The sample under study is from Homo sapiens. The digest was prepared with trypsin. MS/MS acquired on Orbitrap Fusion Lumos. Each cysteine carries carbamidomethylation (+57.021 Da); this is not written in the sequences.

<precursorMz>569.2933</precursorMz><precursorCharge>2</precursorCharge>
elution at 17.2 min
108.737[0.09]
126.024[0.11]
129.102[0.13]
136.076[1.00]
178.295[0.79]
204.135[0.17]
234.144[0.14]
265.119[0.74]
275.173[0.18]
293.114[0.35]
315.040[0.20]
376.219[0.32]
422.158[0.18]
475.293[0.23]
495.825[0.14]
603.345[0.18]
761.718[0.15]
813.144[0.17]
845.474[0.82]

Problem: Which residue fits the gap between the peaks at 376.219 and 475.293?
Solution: Subtraction gives 99.074, which matches the residue mass of valine (V) (99.068).

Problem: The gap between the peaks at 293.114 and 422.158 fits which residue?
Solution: The two peaks differ by 129.044; this matches glutamate (E), residue mass 129.043.

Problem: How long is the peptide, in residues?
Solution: The peptide is 10 residues long.

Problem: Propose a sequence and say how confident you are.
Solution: YEELQVTAGK 0.90; else YEELQSLAGK 0.10

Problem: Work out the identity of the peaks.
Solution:
136.08,Y immonium
845.47,y8
265.12,a2
293.11,b2
376.22,y4
475.29,y5
603.35,y6
275.17,y3
422.16,b3
204.14,y2
129.10,y1-H2O